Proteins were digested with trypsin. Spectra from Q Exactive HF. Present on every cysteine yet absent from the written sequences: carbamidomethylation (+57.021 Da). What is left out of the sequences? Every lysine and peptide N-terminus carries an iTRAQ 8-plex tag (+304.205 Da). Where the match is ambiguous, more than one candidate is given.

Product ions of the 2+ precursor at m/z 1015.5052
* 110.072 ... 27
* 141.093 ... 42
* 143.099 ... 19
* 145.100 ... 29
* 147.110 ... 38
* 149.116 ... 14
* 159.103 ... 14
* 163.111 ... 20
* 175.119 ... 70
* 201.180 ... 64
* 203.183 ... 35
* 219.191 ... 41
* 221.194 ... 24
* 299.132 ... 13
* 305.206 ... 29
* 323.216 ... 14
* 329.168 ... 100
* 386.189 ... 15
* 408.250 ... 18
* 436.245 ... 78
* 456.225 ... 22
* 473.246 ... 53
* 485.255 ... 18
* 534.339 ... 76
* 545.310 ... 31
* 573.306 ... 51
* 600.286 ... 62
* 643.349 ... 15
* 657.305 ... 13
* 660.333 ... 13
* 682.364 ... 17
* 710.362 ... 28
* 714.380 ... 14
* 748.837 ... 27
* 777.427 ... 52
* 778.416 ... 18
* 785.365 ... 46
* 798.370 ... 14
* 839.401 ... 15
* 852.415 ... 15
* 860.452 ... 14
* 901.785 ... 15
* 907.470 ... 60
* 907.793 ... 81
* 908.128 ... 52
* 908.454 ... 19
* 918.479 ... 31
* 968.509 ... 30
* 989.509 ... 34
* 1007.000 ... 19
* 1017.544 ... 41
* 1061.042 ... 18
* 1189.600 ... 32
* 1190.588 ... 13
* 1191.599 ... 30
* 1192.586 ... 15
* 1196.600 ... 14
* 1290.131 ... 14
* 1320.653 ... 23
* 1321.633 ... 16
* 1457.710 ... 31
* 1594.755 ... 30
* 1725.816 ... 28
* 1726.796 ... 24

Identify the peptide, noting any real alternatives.
MHHETTPDQDVFIR, 99%

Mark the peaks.
436.245 -> b1 | 534.339 -> y4 | 175.119 -> y1 | 777.427 -> y6 | 573.306 -> b2 | 989.509 -> y8 | 1457.710 -> y12 | 545.310 -> a2 | 1191.599 -> y10 | 1594.755 -> y13 | 1725.816 -> b12-NH3 | 710.362 -> b3 | 748.837 -> b10++ | 110.072 -> H immonium | 1320.653 -> y11 | 1007.000 -> p-NH3++ | 682.364 -> a3 | 839.401 -> b4 | 798.370 -> b11++

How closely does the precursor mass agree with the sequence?
The mass error is -1.8 ppm, as the calculated m/z is 1015.5070.

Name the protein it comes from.
alpha-amylase (A0A076LAU6), residues 529 to 542.

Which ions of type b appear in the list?
b1, b2, b3, b4, b10 and b11.

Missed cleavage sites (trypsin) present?
None were missed.